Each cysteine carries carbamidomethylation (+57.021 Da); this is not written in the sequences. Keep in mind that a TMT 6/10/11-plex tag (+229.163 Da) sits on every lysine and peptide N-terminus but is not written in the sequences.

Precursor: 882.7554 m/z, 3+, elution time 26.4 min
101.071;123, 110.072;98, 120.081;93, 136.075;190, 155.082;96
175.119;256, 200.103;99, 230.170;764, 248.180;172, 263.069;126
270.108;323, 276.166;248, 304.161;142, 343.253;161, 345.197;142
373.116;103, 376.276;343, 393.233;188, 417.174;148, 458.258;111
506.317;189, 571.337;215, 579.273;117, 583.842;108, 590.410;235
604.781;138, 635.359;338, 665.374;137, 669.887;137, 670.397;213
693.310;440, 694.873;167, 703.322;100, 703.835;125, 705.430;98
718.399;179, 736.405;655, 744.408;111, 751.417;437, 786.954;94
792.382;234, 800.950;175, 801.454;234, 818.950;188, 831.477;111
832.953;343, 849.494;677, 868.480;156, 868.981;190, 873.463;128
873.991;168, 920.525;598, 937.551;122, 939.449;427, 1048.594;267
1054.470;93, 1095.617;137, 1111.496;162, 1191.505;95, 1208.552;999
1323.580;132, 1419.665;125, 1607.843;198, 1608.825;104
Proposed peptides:
1. YIETLAQQM(ox)DPGDFVNSSETR - 0.99
Chemical formula: C110[13C]4H177N28[15N]O41S; Precursor error: -1.4 ppm; Intensity explained: 59%; Cleavages seen: 17 of 20; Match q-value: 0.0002; Residues the ladder does not order: Q8-M9, S17-E19
Peak assignments: 175.119 y(1), 276.166 y(2), 579.273 y(5), 693.310 y(6), 792.382 y(7), 939.449 y(8), 1054.470 y(9), 1111.496 y(10), 1208.552 y(11), 604.781 y(11)^2+, 1323.580 y(12), 393.233 b(1), 506.317 b(2), 635.359 b(3), 736.405 b(4), 849.494 b(5), 920.525 b(6), 1048.594 b(7), 718.399 b(4)-18, 831.477 b(5)-18, 155.082 int. PG, 200.103 int. AQ, 263.069 int. M(ox)D, 270.108 int. DPG, 417.174 int. PGDF, 101.071 Imm-Q, 120.081 Imm-F, 136.075 Imm-Y, 230.170 tag ion

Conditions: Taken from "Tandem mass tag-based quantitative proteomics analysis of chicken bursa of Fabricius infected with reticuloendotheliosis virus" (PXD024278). Origin (species): Gallus gallus. Protease: trypsin. Instrument used: Q Exactive Plus. Fragmentation used: HCD.